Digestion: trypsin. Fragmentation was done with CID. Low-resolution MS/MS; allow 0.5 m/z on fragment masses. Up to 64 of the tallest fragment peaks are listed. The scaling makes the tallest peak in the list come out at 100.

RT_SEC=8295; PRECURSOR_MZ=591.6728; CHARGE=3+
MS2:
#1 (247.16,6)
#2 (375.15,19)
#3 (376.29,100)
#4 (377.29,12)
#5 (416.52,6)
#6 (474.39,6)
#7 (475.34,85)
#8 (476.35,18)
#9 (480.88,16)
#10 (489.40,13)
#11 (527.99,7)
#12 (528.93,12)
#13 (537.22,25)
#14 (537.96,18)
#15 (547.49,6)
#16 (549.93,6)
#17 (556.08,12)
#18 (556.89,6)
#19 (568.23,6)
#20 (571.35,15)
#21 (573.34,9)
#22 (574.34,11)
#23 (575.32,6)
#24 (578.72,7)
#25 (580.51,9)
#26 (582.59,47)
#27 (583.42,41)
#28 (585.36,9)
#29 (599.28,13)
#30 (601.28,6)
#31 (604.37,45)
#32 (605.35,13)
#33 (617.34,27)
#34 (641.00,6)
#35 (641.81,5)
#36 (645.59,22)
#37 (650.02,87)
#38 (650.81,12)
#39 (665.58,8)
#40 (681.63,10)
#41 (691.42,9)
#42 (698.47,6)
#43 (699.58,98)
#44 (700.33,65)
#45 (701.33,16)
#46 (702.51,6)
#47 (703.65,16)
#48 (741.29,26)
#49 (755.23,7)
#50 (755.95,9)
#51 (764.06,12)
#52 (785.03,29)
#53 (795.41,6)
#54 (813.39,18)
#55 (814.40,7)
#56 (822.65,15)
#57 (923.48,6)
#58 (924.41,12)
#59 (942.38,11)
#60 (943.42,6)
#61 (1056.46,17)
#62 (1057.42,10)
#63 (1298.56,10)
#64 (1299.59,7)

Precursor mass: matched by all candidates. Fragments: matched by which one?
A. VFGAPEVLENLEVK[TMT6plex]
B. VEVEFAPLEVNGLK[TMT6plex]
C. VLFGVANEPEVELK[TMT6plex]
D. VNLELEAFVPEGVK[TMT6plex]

Candidate A. b and y ions with a match: 16 for A, 5 for B, 6 for C and 5 for D.

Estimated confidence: secure, 99%
Labelled peaks:
m/z 376.29: y1
m/z 699.58: b13²⁺
m/z 650.02: b12²⁺
m/z 475.34: y2
m/z 604.37: y3
m/z 537.22: y7²⁺
m/z 375.15: b4
m/z 813.39: b8
m/z 476.35: y2 13C
m/z 1056.46: b10
m/z 480.88: y6²⁺
m/z 605.35: y3 13C
m/z 377.29: y1 13C
m/z 924.41: b9-H2O
m/z 528.93: b10²⁺
m/z 764.06: y12²⁺
m/z 942.38: b9
m/z 1298.56: b12
m/z 1057.42: b10 13C
m/z 585.36: b11²⁺
m/z 814.40: b8 13C
m/z 1299.59: b12 13C
m/z 795.41: b8-H2O
m/z 943.42: b9 13C
m/z 247.16: b2
m/z 641.00: b12-H2O²⁺
m/z 601.28: b6